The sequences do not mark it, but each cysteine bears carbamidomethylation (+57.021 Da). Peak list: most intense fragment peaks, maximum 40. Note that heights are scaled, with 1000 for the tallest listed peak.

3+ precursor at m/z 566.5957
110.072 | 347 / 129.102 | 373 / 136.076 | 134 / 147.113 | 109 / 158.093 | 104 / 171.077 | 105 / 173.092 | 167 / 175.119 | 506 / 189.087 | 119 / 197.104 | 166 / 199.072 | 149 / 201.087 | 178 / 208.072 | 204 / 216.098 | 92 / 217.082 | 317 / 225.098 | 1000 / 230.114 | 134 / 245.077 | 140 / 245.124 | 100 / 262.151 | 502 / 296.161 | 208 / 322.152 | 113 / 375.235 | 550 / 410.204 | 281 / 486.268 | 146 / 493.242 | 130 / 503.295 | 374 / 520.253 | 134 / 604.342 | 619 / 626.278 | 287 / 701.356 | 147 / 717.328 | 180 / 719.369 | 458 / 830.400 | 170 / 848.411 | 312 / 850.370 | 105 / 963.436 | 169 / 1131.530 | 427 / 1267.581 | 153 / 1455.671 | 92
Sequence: SHPPTNTDEDTQLSR (prob. 99%)
Molecular formula: C68H108N22O29
Calculated monoisotopic mass: 1696.7653 Da
Mass error: +0.0 ppm
Explained intensity: 80%
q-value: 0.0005
Observed mass: 1696.765 Da
Order not shown by the fragments: S1-H2, P4-T5, N6-T7
Assignments: 175.119 -> y1+ | 262.151 -> y2+ | 375.235 -> y3+ | 503.295 -> y4+ | 604.342 -> y5+ | 719.369 -> y6+ | 848.411 -> y7+ | 963.436 -> y8+ | 225.098 -> b2+ | 322.152 -> b3+ | 520.253 -> b5+ | 850.370 -> b8+ | 158.093 -> y1-NH3+ | 245.124 -> y2-NH3+ | 486.268 -> y4-NH3+ | 701.356 -> y6-H2O+ | 830.400 -> y7-H2O+ | 1455.671 -> y13-H2O+ | 717.328 -> b7-H2O+ | 197.104 -> a2+ | 189.087 -> internal TD-CO | 199.072 -> internal TD-H2O | 216.098 -> internal TN | 217.082 -> internal TD | 230.114 -> internal TQ | 245.077 -> internal DE | 296.161 -> internal PPT | 410.204 -> internal PPTN | 626.278 -> internal PPTNTD | 110.072 -> imm H

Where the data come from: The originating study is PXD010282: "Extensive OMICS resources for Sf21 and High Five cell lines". Species listed for the study: Spodoptera frugiperda and Trichoplusia ni. Sample details: strain: Sf21; material: cells; extract: tryptic peptides, high pH reversed-phase prefractionated; method: MaxQuant Andromeda peak list, HCD FTMS. The protease used was trypsin. Peaks come from MaxQuant's processed lists, in which most multiply charged fragments are given as 1+.